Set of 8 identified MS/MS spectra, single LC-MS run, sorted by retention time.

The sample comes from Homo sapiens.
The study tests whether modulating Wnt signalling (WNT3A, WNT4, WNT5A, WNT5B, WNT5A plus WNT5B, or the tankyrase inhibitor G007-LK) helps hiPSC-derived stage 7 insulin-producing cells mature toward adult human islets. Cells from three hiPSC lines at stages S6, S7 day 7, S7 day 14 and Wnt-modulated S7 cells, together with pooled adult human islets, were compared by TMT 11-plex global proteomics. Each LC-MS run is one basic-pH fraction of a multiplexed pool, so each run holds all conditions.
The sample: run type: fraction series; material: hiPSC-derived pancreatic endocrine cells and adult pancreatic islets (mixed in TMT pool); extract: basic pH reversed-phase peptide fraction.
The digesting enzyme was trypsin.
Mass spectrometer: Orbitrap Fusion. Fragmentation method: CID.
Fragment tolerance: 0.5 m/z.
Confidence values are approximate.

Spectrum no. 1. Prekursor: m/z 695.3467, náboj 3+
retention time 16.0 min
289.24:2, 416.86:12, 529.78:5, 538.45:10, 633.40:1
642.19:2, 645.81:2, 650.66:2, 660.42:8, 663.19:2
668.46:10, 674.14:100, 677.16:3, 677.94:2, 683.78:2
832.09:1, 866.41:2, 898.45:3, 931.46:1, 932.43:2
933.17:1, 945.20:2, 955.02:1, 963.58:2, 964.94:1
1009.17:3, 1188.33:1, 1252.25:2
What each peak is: 416.86 is y5(2+) | 538.45 is y7(2+) +QD | 1009.17 is b6 | 1252.25 is b8 +QD | 898.45 is b11(2+) +GK[TMT6plex]E
Top hit: [TMT6plex]-QFQM[Oxidation]NDQDGK[TMT6plex]ENR (highly likely)

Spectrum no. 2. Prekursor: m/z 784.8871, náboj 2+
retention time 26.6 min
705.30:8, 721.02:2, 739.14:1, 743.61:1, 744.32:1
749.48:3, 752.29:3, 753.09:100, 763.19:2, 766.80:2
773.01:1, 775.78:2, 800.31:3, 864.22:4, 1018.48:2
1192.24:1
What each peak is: 705.30 is y6 | 1018.48 is y9 +PTD | 749.48 is b5 | 864.22 is b6 +D
Top hit: [TMT6plex]-M[Oxidation]SSPTDASVIC[Carbamidomethyl]R (highly likely)

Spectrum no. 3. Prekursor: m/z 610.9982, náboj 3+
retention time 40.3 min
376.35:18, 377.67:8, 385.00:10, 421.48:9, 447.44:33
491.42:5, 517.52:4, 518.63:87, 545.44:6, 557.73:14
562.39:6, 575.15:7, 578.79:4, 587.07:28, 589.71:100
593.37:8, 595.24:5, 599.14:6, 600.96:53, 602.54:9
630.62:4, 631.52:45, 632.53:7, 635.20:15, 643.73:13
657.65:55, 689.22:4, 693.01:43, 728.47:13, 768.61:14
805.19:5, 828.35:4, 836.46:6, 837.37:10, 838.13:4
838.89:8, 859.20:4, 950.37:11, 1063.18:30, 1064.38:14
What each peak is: 376.35 is y1 +K[TMT6plex] | 447.44 is y2 +A | 518.63 is y3 +A | 631.52 is y4 +L | 768.61 is y5 +H | 385.00 is y5(2+) | 643.73 is y10(2+) | 545.44 is b3 +[TMT6plex]-DAE | 602.54 is b4 +G | 950.37 is b7 +STC[Carbamidomethyl] | 600.96 is b9(2+) +LH | 657.65 is b10(2+) +L | 693.01 is b11(2+) +A | 728.47 is b12(2+) +A | 635.20 is y10-H2O(2+) | 517.52 is a3 | 632.53 is y4+i
Top hit: [TMT6plex]-DAEGSTC[Carbamidomethyl]LHLAAK[TMT6plex] (almost certain)

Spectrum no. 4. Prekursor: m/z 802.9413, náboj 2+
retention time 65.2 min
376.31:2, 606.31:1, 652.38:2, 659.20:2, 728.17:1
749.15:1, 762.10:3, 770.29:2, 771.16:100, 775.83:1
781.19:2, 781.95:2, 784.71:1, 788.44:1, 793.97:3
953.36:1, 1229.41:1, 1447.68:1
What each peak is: 376.31 is y1 +K[TMT6plex] | 652.38 is y3 +YL | 781.19 is y4 +E | 606.31 is b3 +[TMT6plex]-TFQ | 953.36 is b6 +M[Oxidation]AE | 793.97 is precursor-H2O(2+)
Top hit: [TMT6plex]-TFQM[Oxidation]AEYLK[TMT6plex] (highly likely)

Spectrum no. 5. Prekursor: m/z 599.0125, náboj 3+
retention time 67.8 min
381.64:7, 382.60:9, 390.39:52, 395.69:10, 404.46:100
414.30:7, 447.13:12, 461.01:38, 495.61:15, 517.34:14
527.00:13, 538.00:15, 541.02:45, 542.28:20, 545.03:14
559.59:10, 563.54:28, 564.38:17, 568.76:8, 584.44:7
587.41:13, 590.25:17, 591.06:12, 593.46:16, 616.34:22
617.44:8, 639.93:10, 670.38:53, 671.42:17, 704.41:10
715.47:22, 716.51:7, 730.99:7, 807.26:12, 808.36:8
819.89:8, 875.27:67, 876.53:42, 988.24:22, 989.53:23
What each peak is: 517.34 is y4 | 616.34 is y5 +V | 715.47 is y6 +V | 875.27 is y7 +C[Carbamidomethyl] | 563.54 is y9(2+) +HL | 414.30 is b2 +[TMT6plex]-AL | 542.28 is b3 +Q | 670.38 is b4 +Q | 807.26 is b5 +H | 404.46 is b5(2+) | 461.01 is b6(2+) +L | 541.02 is b7(2+) +C[Carbamidomethyl] | 590.25 is b8(2+) +V | 639.93 is b9(2+) +V | 617.44 is y5+i | 671.42 is b4+i | 716.51 is y6+i | 808.36 is b5+i
Top hit: [TMT6plex]-ALQQHLC[Carbamidomethyl]VVQLTR (almost certain)

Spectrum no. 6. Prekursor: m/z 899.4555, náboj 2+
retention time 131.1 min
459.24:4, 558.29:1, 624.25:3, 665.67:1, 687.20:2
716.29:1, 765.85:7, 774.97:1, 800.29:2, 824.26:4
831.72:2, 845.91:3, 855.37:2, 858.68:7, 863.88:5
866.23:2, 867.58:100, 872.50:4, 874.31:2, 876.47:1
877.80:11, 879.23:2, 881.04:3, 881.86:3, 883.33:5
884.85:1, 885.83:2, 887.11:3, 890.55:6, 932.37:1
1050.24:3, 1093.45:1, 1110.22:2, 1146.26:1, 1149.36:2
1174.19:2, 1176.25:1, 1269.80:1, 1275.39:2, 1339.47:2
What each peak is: 624.25 is y6 | 459.24 is b2 +[TMT6plex]-ND
Top hit: [TMT6plex]-NDVM[Oxidation]NLLESAGFSR (highly likely)

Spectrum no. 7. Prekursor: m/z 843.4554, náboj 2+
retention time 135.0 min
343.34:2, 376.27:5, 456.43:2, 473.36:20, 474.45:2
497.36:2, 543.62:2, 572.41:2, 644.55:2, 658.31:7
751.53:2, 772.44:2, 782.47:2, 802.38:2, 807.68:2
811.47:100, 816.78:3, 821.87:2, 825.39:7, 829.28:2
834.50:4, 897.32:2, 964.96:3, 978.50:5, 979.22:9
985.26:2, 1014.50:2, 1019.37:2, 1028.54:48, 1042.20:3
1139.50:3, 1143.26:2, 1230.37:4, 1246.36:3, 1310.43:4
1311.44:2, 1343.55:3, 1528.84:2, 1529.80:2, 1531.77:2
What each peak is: 376.27 is y1 +K[TMT6plex] | 751.53 is y4 +FLD | 1139.50 is y8 | 1310.43 is b10 | 473.36 is y2-H2O | 834.50 is precursor-H2O(2+) | 474.45 is y2-H2O+i | 1311.44 is b10+i
Top hit: [TMT6plex]-M[Oxidation]GIGMAEFLDK[TMT6plex] (highly likely)

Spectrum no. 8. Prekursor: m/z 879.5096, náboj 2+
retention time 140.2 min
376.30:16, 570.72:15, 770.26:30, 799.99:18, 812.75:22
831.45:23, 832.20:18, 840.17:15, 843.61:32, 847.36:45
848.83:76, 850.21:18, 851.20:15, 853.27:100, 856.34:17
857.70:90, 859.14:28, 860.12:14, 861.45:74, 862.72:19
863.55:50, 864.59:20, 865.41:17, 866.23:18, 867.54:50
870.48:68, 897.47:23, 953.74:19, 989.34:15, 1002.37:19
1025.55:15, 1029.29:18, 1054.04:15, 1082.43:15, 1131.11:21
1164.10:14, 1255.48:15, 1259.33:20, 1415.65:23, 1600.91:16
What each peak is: 1002.37 is y8 | 1259.33 is y10 +QE | 1415.65 is y12 +GV | 1029.29 is b7 | 1255.48 is b9 +LL | 870.48 is precursor-H2O(2+)
Top hit: [TMT6plex]-LGVQEC[Carbamidomethyl]ILLVTQR (highly likely)